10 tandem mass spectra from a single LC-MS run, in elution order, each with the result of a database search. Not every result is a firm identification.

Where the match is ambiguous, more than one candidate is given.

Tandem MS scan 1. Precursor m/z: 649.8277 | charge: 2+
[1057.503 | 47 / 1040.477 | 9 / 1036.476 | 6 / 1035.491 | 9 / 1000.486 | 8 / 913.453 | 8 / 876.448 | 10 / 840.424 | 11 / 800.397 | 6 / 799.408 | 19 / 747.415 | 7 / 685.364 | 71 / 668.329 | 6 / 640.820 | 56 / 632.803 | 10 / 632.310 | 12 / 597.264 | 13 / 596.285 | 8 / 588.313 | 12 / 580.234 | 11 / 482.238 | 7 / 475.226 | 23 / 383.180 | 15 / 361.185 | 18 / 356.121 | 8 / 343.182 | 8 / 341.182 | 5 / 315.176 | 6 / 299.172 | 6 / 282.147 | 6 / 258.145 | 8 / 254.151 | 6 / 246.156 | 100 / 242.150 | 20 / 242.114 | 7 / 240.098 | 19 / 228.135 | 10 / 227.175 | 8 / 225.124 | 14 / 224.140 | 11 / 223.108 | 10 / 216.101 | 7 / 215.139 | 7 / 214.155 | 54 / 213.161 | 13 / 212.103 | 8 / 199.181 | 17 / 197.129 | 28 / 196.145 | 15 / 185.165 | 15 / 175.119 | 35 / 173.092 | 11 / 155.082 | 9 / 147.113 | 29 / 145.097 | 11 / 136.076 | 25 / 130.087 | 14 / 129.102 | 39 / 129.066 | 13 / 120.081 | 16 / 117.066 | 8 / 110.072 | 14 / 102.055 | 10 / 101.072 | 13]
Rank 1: QLGSNNPLNN(deam)AR [very strong]
Mods: deamidation on N10
Mass error: +2.6 ppm
Bonds covered: 10 of 11
Protein match: Small ribosomal subunit protein uS5c (rps5, D1J736)
Protein's organism: Ectocarpus siliculosus
Peak labels:
m/z 101.072: a1
m/z 175.119: y1
m/z 212.103: NP internal
m/z 214.155: a2
m/z 224.140: b2-H2O
m/z 225.124: b2-NH3
m/z 228.135: LN internal
m/z 242.150: b2
m/z 246.156: y2
m/z 258.145: LGS internal
m/z 282.147: b3-NH3
m/z 299.172: b3
m/z 343.182: y6^2
m/z 361.185: y3
m/z 475.226: y4
m/z 482.238: b5-H2O
m/z 588.313: y5
m/z 596.285: b6-H2O
m/z 597.264: b6-NH3
m/z 640.820: p-H2O^2
m/z 685.364: y6
m/z 799.408: y7
m/z 913.453: y8
m/z 1000.486: y9
m/z 1035.491: b10-H2O
m/z 1036.476: b10-NH3
m/z 1040.477: y10-NH3
m/z 1057.503: y10

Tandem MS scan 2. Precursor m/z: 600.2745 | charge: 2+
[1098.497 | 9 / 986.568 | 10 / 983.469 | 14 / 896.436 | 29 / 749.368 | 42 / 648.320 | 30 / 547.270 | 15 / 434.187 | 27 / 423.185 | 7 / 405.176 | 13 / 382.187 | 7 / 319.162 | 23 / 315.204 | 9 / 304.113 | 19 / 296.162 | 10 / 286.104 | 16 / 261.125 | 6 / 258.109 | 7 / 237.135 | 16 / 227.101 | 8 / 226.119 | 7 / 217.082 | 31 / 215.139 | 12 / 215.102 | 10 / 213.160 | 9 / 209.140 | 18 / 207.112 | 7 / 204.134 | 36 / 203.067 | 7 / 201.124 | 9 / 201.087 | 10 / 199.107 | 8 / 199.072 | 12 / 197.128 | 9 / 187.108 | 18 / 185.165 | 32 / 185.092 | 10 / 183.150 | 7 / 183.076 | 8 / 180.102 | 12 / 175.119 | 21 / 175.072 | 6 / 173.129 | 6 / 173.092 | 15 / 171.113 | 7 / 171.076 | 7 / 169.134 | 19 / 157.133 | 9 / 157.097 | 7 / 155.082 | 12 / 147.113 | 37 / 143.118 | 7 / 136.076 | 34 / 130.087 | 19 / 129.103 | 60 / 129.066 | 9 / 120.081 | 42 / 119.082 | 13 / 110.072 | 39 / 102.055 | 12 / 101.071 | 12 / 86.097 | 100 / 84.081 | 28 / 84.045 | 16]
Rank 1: TN(deam)SFTTIDDGK [very strong]
Mods: deamidation on N2
Mass error: -0.8 ppm
Bonds covered: 10 of 10
Protein match: Sedoheptulose-bisphosphatase (SBP, D7FKR0)
Protein's organism: Ectocarpus siliculosus
Peak labels:
m/z 84.081: immonium K-NH3
m/z 86.097: immonium L/I
m/z 120.081: immonium F
m/z 129.103: y1-H2O
m/z 130.087: y1-NH3
m/z 147.113: y1
m/z 175.072: N(deam)S-CO internal
m/z 187.108: y2-NH3
m/z 197.128: TI-H2O internal
m/z 199.072: b2-H2O
m/z 203.067: N(deam)S internal
m/z 204.134: y2
m/z 215.139: TI internal
m/z 217.082: b2
m/z 286.104: b3-H2O
m/z 304.113: b3
m/z 319.162: y3
m/z 434.187: y4
m/z 547.270: y5
m/z 648.320: y6
m/z 749.368: y7
m/z 896.436: y8
m/z 983.469: y9
m/z 1098.497: y10

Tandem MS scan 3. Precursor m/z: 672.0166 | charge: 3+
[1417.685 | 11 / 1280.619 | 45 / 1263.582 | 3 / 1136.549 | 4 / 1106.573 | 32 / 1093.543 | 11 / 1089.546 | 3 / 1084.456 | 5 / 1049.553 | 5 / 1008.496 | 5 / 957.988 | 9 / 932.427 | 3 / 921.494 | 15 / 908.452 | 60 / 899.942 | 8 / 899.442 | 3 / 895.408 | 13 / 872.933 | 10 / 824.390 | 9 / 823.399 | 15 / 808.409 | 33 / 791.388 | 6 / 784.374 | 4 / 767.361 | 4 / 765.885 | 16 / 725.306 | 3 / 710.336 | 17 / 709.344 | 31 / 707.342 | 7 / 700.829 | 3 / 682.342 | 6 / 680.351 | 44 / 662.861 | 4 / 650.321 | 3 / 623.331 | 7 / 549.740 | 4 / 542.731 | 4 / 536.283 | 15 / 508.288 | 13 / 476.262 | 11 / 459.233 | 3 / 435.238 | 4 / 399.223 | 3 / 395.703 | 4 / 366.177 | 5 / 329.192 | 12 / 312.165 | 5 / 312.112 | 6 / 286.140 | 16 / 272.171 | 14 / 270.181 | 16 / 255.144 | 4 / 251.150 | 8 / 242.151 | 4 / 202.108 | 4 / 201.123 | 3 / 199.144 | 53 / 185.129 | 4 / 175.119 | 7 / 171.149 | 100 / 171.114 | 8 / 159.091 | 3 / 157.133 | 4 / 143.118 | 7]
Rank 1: VVAVDLHC(pam)GQIQGFFGPR [strong]
Mods: propionamide on C8
Mass error: +1.2 ppm
Bonds covered: 17 of 17
Protein match: ribose-phosphate diphosphokinase (Esi_0252_0005, D7FTL1)
Protein's organism: Ectocarpus siliculosus
Peak labels:
m/z 143.118: VA-CO internal
m/z 171.114: VA internal
m/z 171.149: a2
m/z 175.119: y1
m/z 199.144: b2
m/z 242.151: QI internal
m/z 251.150: LH internal
m/z 255.144: y2-NH3
m/z 270.181: b3
m/z 272.171: y2
m/z 286.140: AVD internal
m/z 312.112: HC(pam) internal
m/z 312.165: y5^2
m/z 329.192: y3
m/z 366.177: DLH internal
m/z 399.223: AVDL internal
m/z 459.233: y4-NH3
m/z 476.262: y4
m/z 623.331: y5
m/z 680.351: y6
m/z 700.829: y12-NH3^2
m/z 709.344: y12^2
m/z 765.885: y13^2
m/z 791.388: y7-NH3
m/z 808.409: y7
m/z 823.399: y14^2
m/z 872.933: y15^2
m/z 899.442: y16-H2O^2
m/z 899.942: y16-NH3^2
m/z 921.494: y8
m/z 957.988: y17^2
m/z 1049.553: y9
m/z 1089.546: y10-NH3
m/z 1093.543: b10
m/z 1106.573: y10
m/z 1263.582: y11-NH3
m/z 1280.619: y11
m/z 1417.685: y12

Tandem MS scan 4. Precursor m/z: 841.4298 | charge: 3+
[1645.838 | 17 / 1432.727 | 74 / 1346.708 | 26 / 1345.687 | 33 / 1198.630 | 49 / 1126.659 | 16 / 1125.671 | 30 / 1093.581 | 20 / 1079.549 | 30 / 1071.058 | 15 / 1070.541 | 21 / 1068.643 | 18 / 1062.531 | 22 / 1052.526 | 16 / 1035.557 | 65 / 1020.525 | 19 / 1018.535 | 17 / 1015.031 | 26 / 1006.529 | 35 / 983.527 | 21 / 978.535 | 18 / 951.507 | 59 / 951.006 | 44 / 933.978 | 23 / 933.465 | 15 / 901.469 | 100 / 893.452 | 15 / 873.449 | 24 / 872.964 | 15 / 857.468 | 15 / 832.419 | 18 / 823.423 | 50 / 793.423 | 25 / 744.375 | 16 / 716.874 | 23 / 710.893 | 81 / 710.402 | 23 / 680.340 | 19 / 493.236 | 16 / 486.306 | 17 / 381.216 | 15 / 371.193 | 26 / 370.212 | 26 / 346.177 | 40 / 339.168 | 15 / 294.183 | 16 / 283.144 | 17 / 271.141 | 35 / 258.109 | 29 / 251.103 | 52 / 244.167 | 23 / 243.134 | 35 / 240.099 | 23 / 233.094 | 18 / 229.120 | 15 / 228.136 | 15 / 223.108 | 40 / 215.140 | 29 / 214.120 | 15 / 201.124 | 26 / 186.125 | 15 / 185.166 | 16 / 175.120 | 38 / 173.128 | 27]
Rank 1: YSIEQVGVNVSFYGGKLNGQSFK as its M+1 isotope [very strong]
Mods: none
Bonds covered: 16 of 22
Protein match: Photosystem II CP47 reaction center protein (psbB, D1J718)
Protein's organism: Ectocarpus siliculosus
Peak labels:
m/z 173.128: SI-CO internal
m/z 186.125: GK internal
m/z 201.124: SI internal
m/z 214.120: VN internal
m/z 215.140: IE-CO internal
m/z 223.108: a2
m/z 228.136: QV internal
m/z 233.094: b2-H2O
m/z 240.099: EQ-H2O internal
m/z 243.134: IE internal
m/z 251.103: b2
m/z 258.109: EQ internal
m/z 271.141: GVN internal
m/z 294.183: y2
m/z 346.177: b3-H2O
m/z 370.212: VGVN internal
m/z 371.193: IEQ internal
m/z 381.216: y3
m/z 493.236: b4
m/z 680.340: y6
m/z 716.874: y13^2
m/z 793.423: y7
m/z 823.423: y15^2
m/z 872.964: y16^2
m/z 901.469: y17^2
m/z 951.006: y18^2
m/z 951.507: y18^2 isotope
m/z 978.535: y9
m/z 1006.529: y19-NH3^2
m/z 1015.031: y19^2
m/z 1018.535: y10-NH3
m/z 1035.557: y10
m/z 1062.531: b20-NH3^2
m/z 1070.541: y20-H2O^2
m/z 1071.058: b20^2
m/z 1079.549: y20^2
m/z 1198.630: y11
m/z 1345.687: y12
m/z 1432.727: y13
m/z 1645.838: y15

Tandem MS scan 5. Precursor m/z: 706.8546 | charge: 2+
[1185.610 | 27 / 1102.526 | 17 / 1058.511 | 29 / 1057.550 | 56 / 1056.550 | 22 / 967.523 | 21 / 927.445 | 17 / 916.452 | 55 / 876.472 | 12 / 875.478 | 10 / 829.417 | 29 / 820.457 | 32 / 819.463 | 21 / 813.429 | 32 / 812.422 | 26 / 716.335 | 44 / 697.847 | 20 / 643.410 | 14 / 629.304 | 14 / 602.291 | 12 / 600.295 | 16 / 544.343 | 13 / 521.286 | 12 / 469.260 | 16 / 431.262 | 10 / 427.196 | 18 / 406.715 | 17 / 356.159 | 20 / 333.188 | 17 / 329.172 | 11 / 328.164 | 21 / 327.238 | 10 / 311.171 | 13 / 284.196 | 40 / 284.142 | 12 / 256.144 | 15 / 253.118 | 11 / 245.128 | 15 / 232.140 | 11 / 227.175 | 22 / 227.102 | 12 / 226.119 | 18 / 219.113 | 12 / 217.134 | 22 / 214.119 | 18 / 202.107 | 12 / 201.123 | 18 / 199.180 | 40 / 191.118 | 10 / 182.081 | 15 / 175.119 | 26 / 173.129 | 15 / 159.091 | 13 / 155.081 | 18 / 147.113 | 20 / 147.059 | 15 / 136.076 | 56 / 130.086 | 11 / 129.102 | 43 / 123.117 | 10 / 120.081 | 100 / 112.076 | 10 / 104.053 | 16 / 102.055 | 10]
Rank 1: K(fo)GPWSLSFSYGR [weak]
Peak labels:
m/z 120.081: immonium F
m/z 129.102: a1
m/z 136.076: immonium Y
m/z 159.091: immonium W
m/z 175.119: y1
m/z 214.119: b2
m/z 232.140: y2
m/z 311.171: b3
m/z 600.295: y10^2
m/z 629.304: y5
m/z 697.847: p-H2O^2
m/z 716.335: y6
m/z 829.417: y7
m/z 916.452: y8
m/z 1102.526: y9

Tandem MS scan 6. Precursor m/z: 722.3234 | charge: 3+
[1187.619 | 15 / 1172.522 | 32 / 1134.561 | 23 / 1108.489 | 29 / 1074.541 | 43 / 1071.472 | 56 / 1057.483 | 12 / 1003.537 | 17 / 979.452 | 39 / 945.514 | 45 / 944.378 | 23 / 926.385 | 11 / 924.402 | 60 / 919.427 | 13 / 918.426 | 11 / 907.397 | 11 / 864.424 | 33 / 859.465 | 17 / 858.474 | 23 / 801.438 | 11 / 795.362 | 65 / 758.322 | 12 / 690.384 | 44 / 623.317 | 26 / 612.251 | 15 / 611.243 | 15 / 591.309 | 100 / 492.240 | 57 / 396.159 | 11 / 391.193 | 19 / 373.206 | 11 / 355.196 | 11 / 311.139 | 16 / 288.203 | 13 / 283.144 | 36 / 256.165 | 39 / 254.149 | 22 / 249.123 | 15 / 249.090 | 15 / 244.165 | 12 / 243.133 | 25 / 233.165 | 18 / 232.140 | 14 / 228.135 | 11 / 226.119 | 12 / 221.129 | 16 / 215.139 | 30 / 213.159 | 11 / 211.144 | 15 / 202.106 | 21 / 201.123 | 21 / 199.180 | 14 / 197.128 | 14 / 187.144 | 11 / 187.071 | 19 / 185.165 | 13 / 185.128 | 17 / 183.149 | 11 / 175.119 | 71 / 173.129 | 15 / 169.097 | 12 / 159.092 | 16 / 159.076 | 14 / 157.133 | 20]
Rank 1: TM(ox)FSQFGELEDC(pam)VVTTDR [strong]
Mods: oxidation on M2 and propionamide on C12
Mass error: +1.4 ppm
Bonds covered: 13 of 17
Protein match: RRM domain-containing protein (Uncharacterized, D7FN41)
Protein's organism: Ectocarpus siliculosus
Peak labels:
m/z 175.119: y1
m/z 249.090: b2
m/z 391.193: y3
m/z 396.159: b3
m/z 492.240: y4
m/z 591.309: y5
m/z 611.243: b5
m/z 690.384: y6
m/z 758.322: b6
m/z 864.424: y7
m/z 944.378: b8
m/z 979.452: y8
m/z 1108.489: y9

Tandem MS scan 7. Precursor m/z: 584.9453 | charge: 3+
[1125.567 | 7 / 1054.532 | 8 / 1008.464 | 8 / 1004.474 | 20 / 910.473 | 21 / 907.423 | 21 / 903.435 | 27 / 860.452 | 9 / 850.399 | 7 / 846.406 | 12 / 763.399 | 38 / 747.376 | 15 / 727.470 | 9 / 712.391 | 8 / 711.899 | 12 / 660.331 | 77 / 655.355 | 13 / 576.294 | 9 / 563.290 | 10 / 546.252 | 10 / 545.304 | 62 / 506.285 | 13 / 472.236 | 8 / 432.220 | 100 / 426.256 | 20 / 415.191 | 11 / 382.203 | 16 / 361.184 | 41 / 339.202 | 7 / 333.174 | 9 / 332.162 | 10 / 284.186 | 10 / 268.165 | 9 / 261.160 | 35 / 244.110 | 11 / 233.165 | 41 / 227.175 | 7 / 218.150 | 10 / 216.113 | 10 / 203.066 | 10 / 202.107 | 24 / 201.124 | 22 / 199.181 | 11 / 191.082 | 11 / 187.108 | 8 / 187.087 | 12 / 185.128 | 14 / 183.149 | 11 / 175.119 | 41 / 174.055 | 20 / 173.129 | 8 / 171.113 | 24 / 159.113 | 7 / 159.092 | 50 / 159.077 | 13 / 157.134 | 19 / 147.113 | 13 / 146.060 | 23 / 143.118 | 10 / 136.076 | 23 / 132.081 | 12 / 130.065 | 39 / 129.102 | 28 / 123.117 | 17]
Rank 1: LGVSDSW(kyn)TGWDIAGER [strong]
Mods: oxidation to kynurenine on W7
Mass error: +1.5 ppm
Bonds covered: 10 of 15
Protein match: Photosystem II CP47 reaction center protein (psbB, D1J718)
Protein's organism: Ectocarpus siliculosus
Peak labels:
m/z 143.118: a2
m/z 157.134: IA-CO internal
m/z 159.077: TG internal
m/z 159.092: immonium W
m/z 159.113: VS-CO internal
m/z 171.113: b2
m/z 175.119: y1
m/z 185.128: IA internal
m/z 187.108: VS internal
m/z 203.066: SD internal
m/z 216.113: GW-CO internal
m/z 244.110: GW internal
m/z 339.202: b4-H2O
m/z 361.184: y3
m/z 415.191: y4-NH3
m/z 432.220: y4
m/z 472.236: b5
m/z 545.304: y5
m/z 660.331: y6
m/z 846.406: y7
m/z 850.399: b8
m/z 903.435: y8
m/z 907.423: b9
m/z 1004.474: y9

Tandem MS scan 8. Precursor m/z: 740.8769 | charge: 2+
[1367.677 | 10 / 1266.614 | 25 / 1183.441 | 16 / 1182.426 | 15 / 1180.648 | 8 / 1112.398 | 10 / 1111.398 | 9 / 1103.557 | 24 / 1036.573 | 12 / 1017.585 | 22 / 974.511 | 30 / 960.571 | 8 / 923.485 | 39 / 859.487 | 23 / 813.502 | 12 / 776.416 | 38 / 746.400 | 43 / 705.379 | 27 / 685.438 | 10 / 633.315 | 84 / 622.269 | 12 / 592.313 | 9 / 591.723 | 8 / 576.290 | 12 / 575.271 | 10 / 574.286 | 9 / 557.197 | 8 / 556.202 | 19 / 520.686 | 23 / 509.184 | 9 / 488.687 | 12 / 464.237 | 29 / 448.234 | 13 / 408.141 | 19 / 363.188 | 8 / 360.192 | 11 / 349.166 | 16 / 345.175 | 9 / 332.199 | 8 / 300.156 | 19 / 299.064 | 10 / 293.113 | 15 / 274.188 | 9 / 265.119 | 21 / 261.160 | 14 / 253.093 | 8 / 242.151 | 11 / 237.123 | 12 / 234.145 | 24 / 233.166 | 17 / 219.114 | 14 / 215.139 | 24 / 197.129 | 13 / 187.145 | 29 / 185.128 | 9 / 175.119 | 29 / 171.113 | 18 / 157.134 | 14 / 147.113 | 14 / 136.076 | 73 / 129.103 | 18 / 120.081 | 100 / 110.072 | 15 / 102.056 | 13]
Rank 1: ITYEDLLGQVC(pam)R [strong]
Mods: propionamide on C11
Mass error: +0.1 ppm
Bonds covered: 11 of 11
Protein match: Acetyl-coenzyme A synthetase (Esi_0014_0168, D8LF03)
Protein's organism: Ectocarpus siliculosus
Peak labels:
m/z 102.056: immonium E
m/z 136.076: immonium Y
m/z 175.119: y1
m/z 187.145: a2
m/z 197.129: b2-H2O
m/z 215.139: b2
m/z 349.166: y2
m/z 360.192: b3-H2O
m/z 408.141: YED internal
m/z 448.234: y3
m/z 576.290: y4
m/z 622.269: b5
m/z 633.315: y5
m/z 746.400: y6
m/z 859.487: y7
m/z 974.511: y8
m/z 1103.557: y9
m/z 1266.614: y10
m/z 1367.677: y11

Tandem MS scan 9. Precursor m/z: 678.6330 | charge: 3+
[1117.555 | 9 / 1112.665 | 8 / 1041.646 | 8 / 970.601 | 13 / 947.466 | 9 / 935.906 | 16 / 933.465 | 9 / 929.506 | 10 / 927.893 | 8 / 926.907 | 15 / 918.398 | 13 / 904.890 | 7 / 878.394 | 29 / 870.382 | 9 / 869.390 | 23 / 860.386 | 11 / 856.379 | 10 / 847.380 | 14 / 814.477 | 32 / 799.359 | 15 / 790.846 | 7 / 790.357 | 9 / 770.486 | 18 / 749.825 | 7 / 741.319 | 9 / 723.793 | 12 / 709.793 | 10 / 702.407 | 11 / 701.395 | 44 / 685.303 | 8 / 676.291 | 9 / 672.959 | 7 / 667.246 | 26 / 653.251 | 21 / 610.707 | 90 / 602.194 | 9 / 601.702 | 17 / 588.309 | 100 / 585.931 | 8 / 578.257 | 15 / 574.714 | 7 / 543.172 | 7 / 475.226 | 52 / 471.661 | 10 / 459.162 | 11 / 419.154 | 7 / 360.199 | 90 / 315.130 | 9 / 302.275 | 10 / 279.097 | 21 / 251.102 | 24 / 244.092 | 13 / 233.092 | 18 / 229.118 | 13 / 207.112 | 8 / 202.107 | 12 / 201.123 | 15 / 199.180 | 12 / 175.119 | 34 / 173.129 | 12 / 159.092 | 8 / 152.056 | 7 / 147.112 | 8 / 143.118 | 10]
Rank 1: YDGTVEVDGMDLILDGQR with a calcium ion in place of two protons (+37.947 Da); the site is not settled [strong]
Protein match: Glyceraldehyde-3-phosphate dehydrogenase (GAP, D7FSU9)
Protein's organism: Ectocarpus siliculosus
Peak labels:
m/z 173.129: TV-CO internal
m/z 175.119: y1
m/z 201.123: TV internal
m/z 229.118: VE internal
m/z 251.102: a2
m/z 279.097: b2
m/z 360.199: y3
m/z 419.154: b4-H2O
m/z 475.226: y4
m/z 585.931: y16^3
m/z 588.309: y5
m/z 672.959: p-NH3^3
m/z 676.291: y12-H2O^2
m/z 685.303: y12^2
m/z 701.395: y6
m/z 741.319: y13-NH3^2
m/z 749.825: y13^2
m/z 790.357: y14-H2O^2
m/z 790.846: y14-NH3^2
m/z 799.359: y14^2
m/z 814.477: y7
m/z 869.390: y16-H2O^2
m/z 878.394: y16^2
m/z 926.907: y17-H2O^2
m/z 929.506: y8
m/z 935.906: y17^2
m/z 1117.555: y10

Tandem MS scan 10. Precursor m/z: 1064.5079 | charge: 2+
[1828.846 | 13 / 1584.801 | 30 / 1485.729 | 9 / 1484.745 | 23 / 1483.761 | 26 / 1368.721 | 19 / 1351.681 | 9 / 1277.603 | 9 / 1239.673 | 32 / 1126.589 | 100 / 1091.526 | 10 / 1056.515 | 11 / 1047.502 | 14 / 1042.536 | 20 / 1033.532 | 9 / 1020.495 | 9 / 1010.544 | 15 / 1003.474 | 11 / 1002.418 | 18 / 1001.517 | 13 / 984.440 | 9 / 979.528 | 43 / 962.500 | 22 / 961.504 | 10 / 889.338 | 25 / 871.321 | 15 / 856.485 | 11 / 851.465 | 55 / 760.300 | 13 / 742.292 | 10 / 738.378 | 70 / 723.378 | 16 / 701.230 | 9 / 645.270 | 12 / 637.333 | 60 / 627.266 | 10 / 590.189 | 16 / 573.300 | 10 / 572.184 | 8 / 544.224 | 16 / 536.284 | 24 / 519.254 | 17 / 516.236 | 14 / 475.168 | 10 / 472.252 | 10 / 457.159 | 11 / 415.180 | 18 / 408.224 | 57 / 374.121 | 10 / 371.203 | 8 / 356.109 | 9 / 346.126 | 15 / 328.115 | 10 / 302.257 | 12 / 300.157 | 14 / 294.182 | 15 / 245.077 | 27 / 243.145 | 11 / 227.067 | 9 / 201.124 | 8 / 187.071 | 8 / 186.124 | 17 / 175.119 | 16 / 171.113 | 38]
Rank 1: GIEDETDEIFQLTTQGGKF [very strong]
Mods: none
Mass error: +0.2 ppm
Bonds covered: 15 of 18
Protein match: ATP synthase gamma chain, chloroplastic (ATP, D8LBF0)
Protein's organism: Ectocarpus siliculosus
Cleavage: one end was not made by the enzyme
Peak labels:
m/z 171.113: b2
m/z 186.124: GK internal
m/z 227.067: ED-H2O internal
m/z 243.145: GGK internal
m/z 245.077: ED internal
m/z 294.182: y2
m/z 300.157: b3
m/z 328.115: DET-H2O internal
m/z 346.126: DET internal
m/z 356.109: EDE-H2O internal
m/z 371.203: QGGK internal
m/z 374.121: EDE internal
m/z 408.224: y4
m/z 415.180: b4
m/z 475.168: EDET internal
m/z 519.254: y5-NH3
m/z 536.284: y5
m/z 544.224: b5
m/z 627.266: b6-H2O
m/z 637.333: y6
m/z 645.270: b6
m/z 738.378: y7
m/z 742.292: b7-H2O
m/z 760.300: b7
m/z 851.465: y8
m/z 871.321: b8-H2O
m/z 889.338: b8
m/z 961.504: y9-H2O
m/z 962.500: y9-NH3
m/z 979.528: y9
m/z 1002.418: b9
m/z 1126.589: y10
m/z 1239.673: y11
m/z 1351.681: y12-NH3
m/z 1368.721: y12
m/z 1483.761: y13
m/z 1584.801: y14
m/z 1828.846: y16

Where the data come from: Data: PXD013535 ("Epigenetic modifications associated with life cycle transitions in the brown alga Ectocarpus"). Sample from Ectocarpus siliculosus. Histones acid-extracted from isolated nuclei, TCA-precipitated, separated on 14% SDS-PAGE; bands excised and digested with trypsin/LysC (or chymotrypsin, ArgC, elastase); nanoLC-MS/MS on Q Exactive HF-X or TripleTOF 6600, Mascot search. Experimental condition: strain: Ec32; material: histones from isolated nuclei; extract: acid-extracted histones, SDS-PAGE gel band, protease digest. Peptides were generated by digestion with trypsin. Instrument: Q Exactive HF-X, HCD.